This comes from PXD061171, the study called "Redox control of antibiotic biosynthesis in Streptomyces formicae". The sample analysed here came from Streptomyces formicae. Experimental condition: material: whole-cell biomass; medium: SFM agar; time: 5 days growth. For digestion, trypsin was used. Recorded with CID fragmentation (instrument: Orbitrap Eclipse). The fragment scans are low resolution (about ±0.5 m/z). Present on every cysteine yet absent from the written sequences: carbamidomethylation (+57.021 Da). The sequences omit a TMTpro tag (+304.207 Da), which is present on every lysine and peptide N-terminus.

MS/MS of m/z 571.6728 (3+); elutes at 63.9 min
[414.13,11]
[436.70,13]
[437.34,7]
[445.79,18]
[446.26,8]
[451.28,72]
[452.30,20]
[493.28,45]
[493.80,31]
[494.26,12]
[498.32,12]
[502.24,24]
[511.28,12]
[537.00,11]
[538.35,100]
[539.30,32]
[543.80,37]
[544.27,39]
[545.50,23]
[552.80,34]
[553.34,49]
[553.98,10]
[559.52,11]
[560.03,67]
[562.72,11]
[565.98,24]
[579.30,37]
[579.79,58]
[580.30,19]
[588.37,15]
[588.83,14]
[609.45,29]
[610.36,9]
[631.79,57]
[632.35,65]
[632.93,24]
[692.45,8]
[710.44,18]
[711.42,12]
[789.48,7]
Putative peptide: ANEVATLTASK [high]
Formula: C62[13C]14H131N15[15N]4O24
Precursor mass error: +0.0 ppm
Share of listed intensity explained: 43%
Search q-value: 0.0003
Species: Streptomyces formicae
Neutral mass: 1711.997 Da
Stretches of unproven order: A1-V4
Explained peaks: b6++ 445.79, y1 451.28, y1 isotope 452.30, y7++ 498.32, b7++ 502.24, y2 538.35, y2 isotope 539.30, b8++ 552.80, p-H2O+++ 565.98, b9++ 588.37, y3 609.45, y3 isotope 610.36, b10++ 631.79, y4-H2O 692.45, y4 710.44, b5 789.48